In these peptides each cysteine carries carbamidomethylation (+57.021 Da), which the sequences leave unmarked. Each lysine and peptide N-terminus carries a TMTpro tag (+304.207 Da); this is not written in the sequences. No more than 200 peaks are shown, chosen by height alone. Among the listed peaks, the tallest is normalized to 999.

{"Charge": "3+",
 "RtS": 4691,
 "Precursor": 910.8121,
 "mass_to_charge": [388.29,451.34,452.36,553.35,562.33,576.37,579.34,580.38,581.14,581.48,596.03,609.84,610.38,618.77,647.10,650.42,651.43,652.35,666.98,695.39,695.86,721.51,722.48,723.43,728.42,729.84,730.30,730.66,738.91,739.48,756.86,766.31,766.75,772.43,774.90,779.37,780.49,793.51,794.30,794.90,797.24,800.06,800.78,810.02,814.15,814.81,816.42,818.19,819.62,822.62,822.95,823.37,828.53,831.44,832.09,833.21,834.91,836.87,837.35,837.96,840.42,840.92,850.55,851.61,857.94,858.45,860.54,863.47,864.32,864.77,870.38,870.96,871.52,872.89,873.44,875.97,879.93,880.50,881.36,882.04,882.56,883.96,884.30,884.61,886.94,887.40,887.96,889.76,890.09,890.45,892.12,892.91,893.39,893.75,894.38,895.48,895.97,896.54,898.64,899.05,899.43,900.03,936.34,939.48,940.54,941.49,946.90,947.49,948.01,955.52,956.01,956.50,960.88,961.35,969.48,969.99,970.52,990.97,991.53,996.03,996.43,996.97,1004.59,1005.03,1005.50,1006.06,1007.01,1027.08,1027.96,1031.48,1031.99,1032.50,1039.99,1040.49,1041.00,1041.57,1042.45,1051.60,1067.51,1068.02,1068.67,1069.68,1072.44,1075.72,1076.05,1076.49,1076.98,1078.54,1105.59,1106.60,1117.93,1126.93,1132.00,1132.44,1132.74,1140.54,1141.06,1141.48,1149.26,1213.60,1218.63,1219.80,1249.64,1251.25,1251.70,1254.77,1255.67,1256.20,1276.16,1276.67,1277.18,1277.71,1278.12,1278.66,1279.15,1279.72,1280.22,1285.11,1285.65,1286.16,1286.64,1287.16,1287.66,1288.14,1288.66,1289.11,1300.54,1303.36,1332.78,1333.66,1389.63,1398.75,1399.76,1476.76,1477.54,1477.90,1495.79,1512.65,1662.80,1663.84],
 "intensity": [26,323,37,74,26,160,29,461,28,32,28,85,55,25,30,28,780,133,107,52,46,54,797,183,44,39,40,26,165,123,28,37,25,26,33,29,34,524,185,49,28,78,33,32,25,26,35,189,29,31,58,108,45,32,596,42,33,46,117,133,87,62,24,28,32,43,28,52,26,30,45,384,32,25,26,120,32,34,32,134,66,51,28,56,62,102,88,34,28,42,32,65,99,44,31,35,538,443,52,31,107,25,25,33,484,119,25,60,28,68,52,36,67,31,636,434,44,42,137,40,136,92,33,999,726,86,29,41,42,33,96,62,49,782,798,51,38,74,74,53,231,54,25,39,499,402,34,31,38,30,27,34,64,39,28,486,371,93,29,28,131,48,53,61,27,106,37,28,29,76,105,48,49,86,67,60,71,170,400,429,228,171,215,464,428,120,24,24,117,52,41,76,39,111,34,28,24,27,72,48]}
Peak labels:
| m/z | ion |
|---|---|
| 451.34 | y1 +K |
| 580.38 | y2 +E |
| 651.43 | y3 +A |
| 722.48 | y4 +A |
| 793.51 | y5 +A |
| 940.54 | y6 +F |
| 1068.67 | y7 +Q |
| 1254.77 | y8 +W |
| 1398.75 | y10 +GS |
| 576.37 | b2 +RD |
| 863.47 | b4 +TW |
| 991.53 | b5 +Q |
| 1105.59 | b6 +N |
| 1218.63 | b7 +L |
| 609.84 | b7²⁺ |
| 1332.78 | b8 +N |
| 666.98 | b8²⁺ |
| 1476.76 | b10 +GS |
| 738.91 | b10²⁺ |
| 1662.80 | b11 +W |
| 832.09 | b11²⁺ |
| 895.97 | b12²⁺ +Q |
| 969.48 | b13²⁺ +F |
| 1005.03 | b14²⁺ +A |
| 1041.00 | b15²⁺ +A |
| 1076.05 | b16²⁺ +A |
| 1140.54 | b17²⁺ +E |
| 1031.99 | b15-NH3²⁺ or b15-H2O²⁺ |
| 452.36 | y1 iso1 |
| 652.35 | y3 iso1 |
| 723.43 | y4 iso1 |
| 864.32 | b4 iso1 |
| 941.49 | y6 iso1 |
| 1069.68 | y7 iso1 |
| 1106.60 | b6 iso1 |
| 1219.80 | b7 iso1 |
| 1255.67 | y8 iso1 |
| 1333.66 | b8 iso1 |
| 1399.76 | y10 iso1 |
| 1663.84 | b11 iso1 |
Possible peptides:
  RDTWQNLNGSWQFAAAEK [99%]
Mods: only the fixed ones
Chemical formula: C110[13C]14H186N30[15N]4O35
Calculated mass: 2729.4171 Da
Mass error: -1.0 ppm
Explained intensity: 44%
Protein match: Beta-galactosidase (KY5_7374, A0A291QLF4)
Protein positions: 330-347
Taxon: Streptomyces formicae
Neutral mass: 2729.414 Da

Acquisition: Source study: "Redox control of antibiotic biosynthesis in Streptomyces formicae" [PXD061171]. The specimen is from Streptomyces formicae. Experimental condition: material: whole-cell biomass; medium: SFM agar; time: 5 days growth. Proteolytic enzyme: trypsin. Instrument = Orbitrap Eclipse; fragmentation = CID. Fragments were measured at unit resolution, so match them within 0.5 m/z.